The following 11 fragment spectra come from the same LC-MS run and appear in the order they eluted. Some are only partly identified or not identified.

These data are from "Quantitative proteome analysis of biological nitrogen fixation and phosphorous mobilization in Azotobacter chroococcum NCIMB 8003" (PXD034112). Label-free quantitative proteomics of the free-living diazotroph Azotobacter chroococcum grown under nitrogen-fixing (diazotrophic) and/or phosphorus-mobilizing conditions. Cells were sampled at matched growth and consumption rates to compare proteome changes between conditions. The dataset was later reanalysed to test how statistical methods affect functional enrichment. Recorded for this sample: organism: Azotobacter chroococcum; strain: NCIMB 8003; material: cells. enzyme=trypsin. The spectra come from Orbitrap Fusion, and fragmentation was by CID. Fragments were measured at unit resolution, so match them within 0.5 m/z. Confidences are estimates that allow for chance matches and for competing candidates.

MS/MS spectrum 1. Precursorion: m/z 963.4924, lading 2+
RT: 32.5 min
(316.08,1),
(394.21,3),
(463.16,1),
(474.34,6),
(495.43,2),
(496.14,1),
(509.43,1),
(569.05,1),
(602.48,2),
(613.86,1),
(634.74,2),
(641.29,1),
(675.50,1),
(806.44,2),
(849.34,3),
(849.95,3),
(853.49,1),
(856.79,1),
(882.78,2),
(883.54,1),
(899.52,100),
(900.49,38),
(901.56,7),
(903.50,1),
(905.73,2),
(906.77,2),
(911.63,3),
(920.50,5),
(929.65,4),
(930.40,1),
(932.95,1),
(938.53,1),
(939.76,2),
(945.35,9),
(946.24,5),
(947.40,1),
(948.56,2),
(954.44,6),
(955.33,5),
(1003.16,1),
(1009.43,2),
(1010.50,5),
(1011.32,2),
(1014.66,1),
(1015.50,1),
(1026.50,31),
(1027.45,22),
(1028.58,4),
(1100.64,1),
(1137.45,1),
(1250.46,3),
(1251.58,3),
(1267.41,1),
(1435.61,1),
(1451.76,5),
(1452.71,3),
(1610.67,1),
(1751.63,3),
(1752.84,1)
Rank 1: NAEGQSAPRDPQAESVIR picked at isotope +1
Est. probability: 90%
Formula: C78H129N27O30 | Bond coverage: 4 of 17 | Residues the ladder does not order: N1-R9, P11-Q12, A13-E14, S15-R18
Labelled peaks: 474.34 y4 | 641.29 b7-NH3 | 899.52 y8 | 900.49 y8 M+1 | 911.63 b9 | 1009.43 b10-NH3 | 1026.50 b10 | 1027.45 b10 M+1 | 1251.58 b12 | 1451.76 b14 | 1452.71 b14 M+1

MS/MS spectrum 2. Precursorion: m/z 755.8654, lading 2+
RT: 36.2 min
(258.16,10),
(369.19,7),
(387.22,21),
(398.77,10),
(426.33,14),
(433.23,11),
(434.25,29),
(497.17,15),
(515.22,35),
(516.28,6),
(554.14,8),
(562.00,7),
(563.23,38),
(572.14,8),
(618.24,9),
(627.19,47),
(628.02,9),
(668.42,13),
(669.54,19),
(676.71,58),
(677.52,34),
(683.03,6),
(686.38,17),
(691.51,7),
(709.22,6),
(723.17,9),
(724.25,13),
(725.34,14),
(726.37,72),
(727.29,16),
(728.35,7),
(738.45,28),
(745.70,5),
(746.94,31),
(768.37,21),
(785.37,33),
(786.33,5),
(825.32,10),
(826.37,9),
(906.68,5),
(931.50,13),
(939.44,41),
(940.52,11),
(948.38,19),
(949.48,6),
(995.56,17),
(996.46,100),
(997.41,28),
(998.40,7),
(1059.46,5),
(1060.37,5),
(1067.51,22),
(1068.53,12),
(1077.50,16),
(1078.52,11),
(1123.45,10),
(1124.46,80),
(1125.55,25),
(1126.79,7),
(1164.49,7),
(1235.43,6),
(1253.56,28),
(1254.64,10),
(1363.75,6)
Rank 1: SAVEGAGNVYESAQ[Deamidated]K
Est. probability: 98%
Formula: C63H99N17O26 | Bond coverage: 11 of 14 | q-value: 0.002 | Residues the ladder does not order: S1-A2, A13-K15
Labelled peaks: 258.16 b3 | 369.19 b4-H2O | 387.22 b4 | 426.33 b5-H2O | 434.25 y4 | 497.17 b6-H2O | 515.22 b6 | 516.28 b6 M+1 | 563.23 y5 | 572.14 b7 | 627.19 y12++ | 676.71 y13++ | 686.38 b8 | 709.22 y6-NH3 | 726.37 y6 | 727.29 y6 M+1 | 746.94 parent-H2O++ | 768.37 b9-NH3 | 785.37 b9 | 786.33 b9 M+1 | 825.32 y7 | 931.50 b10-NH3 | 939.44 y8 | 940.52 y8 M+1 | 948.38 b10 | 949.48 b10 M+1 | 996.46 y9 | 997.41 y9 M+1 | 1059.46 b11-H2O | 1067.51 y10 | 1068.53 y10 M+1 | 1077.50 b11 | 1078.52 b11 M+1 | 1124.46 y11 | 1125.55 y11 M+1 | 1164.49 b12 | 1253.56 y12 | 1254.64 y12 M+1

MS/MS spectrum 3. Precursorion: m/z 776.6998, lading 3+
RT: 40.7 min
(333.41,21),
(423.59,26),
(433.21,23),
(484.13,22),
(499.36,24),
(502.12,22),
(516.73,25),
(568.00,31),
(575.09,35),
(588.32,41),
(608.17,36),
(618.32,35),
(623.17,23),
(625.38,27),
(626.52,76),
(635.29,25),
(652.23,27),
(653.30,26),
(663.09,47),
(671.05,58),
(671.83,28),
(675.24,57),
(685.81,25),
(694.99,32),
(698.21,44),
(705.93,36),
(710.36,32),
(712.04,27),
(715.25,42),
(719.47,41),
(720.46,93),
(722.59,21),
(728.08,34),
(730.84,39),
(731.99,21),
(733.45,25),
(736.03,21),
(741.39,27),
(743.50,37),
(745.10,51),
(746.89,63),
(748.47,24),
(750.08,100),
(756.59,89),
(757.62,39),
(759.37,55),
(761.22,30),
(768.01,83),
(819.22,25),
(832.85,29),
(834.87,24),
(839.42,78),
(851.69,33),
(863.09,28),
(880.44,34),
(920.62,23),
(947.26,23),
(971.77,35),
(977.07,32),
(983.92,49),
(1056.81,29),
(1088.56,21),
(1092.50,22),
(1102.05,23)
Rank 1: no reliable match

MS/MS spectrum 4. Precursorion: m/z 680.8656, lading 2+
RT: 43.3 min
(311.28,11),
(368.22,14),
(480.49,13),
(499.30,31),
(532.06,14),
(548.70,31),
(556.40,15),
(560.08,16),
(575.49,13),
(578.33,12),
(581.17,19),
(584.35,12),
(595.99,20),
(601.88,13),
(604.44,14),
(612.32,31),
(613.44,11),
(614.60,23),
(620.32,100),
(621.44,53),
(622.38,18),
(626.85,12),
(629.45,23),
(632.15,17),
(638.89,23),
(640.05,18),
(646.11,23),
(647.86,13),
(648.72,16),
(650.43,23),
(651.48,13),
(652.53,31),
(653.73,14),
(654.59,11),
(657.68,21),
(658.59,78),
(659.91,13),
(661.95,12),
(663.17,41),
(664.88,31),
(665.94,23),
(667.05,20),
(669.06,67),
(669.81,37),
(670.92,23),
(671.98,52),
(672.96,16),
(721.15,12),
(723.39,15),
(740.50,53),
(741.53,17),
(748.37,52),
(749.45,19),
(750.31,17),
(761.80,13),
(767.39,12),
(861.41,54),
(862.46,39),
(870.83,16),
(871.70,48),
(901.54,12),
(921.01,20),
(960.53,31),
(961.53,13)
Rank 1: AGISAVIQPGGSM[Oxidation]R picked at isotope +1
Est. probability: 60%
Labelled peaks: 311.28 b4-H2O | 499.30 b6 | 612.32 b7 | 613.44 b7 M+1 | 620.32 y6 | 621.44 y6 M+1 | 723.39 b8-NH3 | 740.50 b8 | 741.53 b8 M+1 | 748.37 y7 | 749.45 y7 M+1 | 861.41 y8 | 960.53 y9 | 961.53 y9 M+1

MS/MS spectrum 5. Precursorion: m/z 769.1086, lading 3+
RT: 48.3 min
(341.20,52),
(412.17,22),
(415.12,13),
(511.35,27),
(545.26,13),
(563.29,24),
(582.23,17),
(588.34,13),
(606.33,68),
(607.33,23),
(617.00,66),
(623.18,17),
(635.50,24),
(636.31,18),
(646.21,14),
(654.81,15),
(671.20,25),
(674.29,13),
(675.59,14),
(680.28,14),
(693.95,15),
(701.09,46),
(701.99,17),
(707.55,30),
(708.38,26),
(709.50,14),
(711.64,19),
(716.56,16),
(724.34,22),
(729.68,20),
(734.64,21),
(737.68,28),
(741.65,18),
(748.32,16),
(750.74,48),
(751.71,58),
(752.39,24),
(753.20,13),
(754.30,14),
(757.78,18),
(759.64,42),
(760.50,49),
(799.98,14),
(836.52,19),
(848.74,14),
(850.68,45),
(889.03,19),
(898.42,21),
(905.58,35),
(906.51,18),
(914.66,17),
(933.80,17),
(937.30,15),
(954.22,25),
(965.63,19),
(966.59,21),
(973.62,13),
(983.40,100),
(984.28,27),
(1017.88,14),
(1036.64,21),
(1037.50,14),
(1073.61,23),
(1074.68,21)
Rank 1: no peptide assigned

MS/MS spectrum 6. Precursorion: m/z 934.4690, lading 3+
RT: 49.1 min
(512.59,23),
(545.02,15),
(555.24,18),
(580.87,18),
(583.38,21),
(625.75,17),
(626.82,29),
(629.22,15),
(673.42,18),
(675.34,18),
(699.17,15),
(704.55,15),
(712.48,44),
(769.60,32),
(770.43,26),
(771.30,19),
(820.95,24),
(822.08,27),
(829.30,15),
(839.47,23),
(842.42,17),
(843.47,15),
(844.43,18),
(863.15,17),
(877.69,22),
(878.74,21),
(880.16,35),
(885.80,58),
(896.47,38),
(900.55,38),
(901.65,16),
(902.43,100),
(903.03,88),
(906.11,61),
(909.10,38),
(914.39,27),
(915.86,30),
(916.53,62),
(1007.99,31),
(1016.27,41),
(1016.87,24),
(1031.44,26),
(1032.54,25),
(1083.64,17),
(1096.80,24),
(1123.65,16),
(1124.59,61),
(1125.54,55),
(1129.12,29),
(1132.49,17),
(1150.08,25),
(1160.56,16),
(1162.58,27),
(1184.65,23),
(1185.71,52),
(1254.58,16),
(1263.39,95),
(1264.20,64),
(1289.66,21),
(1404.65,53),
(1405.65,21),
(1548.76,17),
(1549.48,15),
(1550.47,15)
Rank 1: LREIAEMGMEEDSGKPKEPQIGVQE picked at isotope +1
Est. probability: 99%
Formula: C117H194N32O43S2 | Bond coverage: 13 of 24 | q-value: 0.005 | Residues the ladder does not order: R2-A5, M7-G8, S13-G14, P16-E18, Q20-V23, Q24-E25
Labelled peaks: 580.87 b10++ | 583.38 b5 | 673.42 y6 | 699.17 y13++ | 712.48 b6 | 820.95 y15++ | 885.80 y16++ | 896.47 y24+++ | 900.55 b8 | 901.65 b8 M+1 | 1016.27 b18++ | 1031.44 b9 | 1124.59 y10 | 1125.54 y10 M+1 | 1160.56 b10 | 1263.39 b23++ | 1289.66 b11 | 1404.65 b12 | 1405.65 b12 M+1 | 1548.76 b14

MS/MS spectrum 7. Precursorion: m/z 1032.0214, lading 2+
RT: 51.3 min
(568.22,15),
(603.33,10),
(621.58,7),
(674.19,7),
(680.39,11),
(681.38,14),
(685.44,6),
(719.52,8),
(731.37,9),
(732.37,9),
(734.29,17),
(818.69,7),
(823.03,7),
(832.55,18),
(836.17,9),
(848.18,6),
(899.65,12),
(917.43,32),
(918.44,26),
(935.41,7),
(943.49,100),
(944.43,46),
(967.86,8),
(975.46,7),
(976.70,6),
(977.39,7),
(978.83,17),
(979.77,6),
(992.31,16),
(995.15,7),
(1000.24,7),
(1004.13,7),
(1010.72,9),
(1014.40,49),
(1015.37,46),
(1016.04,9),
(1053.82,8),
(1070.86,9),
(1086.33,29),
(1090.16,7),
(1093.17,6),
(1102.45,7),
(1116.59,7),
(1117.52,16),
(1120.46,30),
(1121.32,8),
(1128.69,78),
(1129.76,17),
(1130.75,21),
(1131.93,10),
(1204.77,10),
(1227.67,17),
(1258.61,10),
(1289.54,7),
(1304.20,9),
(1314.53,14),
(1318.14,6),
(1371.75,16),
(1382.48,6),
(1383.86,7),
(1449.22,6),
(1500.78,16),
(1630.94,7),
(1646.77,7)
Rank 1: unknown

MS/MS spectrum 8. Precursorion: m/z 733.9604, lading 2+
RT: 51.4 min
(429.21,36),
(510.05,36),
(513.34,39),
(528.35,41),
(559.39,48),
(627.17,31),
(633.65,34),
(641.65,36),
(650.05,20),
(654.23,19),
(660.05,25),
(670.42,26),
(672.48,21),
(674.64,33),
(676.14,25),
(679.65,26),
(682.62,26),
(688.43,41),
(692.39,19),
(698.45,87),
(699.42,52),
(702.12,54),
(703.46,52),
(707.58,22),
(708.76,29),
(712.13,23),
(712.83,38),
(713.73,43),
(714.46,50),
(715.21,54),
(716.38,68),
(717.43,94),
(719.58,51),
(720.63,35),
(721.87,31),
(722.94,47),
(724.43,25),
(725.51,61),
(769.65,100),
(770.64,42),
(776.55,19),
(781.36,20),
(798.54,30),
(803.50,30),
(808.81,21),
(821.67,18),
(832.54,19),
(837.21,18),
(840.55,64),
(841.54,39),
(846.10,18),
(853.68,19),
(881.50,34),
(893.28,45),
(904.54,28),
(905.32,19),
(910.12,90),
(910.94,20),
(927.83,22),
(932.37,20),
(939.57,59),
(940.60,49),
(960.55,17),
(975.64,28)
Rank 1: unidentified

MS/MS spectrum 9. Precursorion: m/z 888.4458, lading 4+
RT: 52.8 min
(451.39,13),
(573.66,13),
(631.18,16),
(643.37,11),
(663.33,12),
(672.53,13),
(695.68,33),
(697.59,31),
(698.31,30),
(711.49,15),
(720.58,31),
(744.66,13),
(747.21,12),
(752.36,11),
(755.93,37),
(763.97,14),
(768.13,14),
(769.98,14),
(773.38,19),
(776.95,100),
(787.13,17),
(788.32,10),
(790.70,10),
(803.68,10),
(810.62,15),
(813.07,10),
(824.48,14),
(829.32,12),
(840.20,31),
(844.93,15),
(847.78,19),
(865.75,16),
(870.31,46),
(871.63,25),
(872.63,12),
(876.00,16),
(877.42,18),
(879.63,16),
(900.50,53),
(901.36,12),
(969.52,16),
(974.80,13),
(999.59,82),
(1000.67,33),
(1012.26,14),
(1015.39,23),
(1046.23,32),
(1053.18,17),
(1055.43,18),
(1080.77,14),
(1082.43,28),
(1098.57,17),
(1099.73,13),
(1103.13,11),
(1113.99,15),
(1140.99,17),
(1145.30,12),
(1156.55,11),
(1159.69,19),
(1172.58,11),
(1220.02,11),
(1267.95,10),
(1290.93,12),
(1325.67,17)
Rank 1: LTRIDPDASYEQYPIGERETVTDPTEGQVNR picked at isotope +1
Est. probability: 90%
Formula: C151H237N43O56 | Bond coverage: 7 of 30 | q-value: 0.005 | Residues the ladder does not order: L1-S9, Y10-E11, P14-R18, E19-T22, P24-R31
Labelled peaks: 695.68 b12++ | 763.97 y20+++ | 776.95 b13++ | 900.50 y8 | 901.36 y8 M+1 | 969.52 b9 | 999.59 y18++ | 1015.39 y9 | 1053.18 b18++ | 1098.57 y10-H2O | 1099.73 y10-H2O M+1 | 1145.30 y20++ | 1325.67 b23++ or y23-H2O++

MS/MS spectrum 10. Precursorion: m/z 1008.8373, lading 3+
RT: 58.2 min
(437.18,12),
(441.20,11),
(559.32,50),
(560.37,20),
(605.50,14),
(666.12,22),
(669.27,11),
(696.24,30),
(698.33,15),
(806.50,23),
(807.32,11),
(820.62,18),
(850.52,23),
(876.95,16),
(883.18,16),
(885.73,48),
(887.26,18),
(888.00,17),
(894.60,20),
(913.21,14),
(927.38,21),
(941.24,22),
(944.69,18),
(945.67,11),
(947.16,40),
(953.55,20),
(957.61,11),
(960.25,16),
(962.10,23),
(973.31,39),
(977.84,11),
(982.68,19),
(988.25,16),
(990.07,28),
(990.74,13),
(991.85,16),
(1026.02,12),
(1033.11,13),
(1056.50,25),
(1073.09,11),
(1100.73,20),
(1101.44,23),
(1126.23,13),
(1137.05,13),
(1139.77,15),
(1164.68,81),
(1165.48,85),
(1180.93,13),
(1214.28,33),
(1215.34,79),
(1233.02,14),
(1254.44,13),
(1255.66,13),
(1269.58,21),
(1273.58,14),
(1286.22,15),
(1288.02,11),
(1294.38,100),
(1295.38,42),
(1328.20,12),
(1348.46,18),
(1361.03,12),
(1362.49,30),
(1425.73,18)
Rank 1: GELHC[Carbamidomethyl]VGATTLDEYRQYVEKDAALER picked at isotope +1
Est. probability: 90%
Formula: C129H203N37O45S | Bond coverage: 8 of 25 | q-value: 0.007 | Residues the ladder does not order: G1-L3, G7-A8, T9-D12, E13-D21, A22-L24, E25-R26
Labelled peaks: 437.18 b4 | 559.32 y5 | 560.37 y5 M+1 | 696.24 b6 | 885.73 y14++ | 1100.73 y18++ | 1164.68 y20++ | 1214.28 y21++ | 1233.02 b21++ | 1254.44 b12 | 1294.38 y22++ | 1361.03 b24++ | 1362.49 y23++

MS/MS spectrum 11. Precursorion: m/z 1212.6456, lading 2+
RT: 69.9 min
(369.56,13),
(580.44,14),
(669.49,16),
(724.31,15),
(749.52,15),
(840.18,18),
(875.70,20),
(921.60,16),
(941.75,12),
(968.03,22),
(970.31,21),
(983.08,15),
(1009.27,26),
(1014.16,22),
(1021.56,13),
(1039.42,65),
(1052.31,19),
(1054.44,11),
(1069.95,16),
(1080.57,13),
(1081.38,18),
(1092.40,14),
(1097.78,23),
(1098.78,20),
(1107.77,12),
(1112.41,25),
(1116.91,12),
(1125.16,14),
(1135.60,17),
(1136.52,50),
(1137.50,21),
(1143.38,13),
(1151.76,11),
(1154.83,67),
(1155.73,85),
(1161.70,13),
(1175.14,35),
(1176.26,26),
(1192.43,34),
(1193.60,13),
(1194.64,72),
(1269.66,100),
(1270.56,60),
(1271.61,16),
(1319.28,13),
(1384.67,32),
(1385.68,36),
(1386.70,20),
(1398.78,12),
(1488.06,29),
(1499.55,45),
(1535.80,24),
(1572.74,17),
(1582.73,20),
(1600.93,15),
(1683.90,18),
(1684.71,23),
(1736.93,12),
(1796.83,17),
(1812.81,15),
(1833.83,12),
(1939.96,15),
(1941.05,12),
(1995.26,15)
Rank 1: ISLGIKQLADDPFSNYASLNEK picked at isotope +1
Est. probability: 90%
Formula: C108H171N27O36 | Bond coverage: 9 of 21 | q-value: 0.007 | Residues the ladder does not order: L3-I5, K6-Q7, L8-A9, P12-F13, S14-A17, S18-K22
Labelled peaks: 1021.56 b10-H2O | 1039.42 b10 | 1112.41 y20++ | 1136.52 b11-H2O | 1137.50 b11-H2O M+1 | 1154.83 b11 | 1155.73 y21++ | 1269.66 y11 | 1270.56 y11 M+1 | 1384.67 y12 | 1398.78 b13 | 1499.55 y13 | 1582.73 b15-NH3 | 1683.90 y15 | 1684.71 y15 M+1 | 1833.83 b17 | 1939.96 y17 | 1941.05 y17 M+1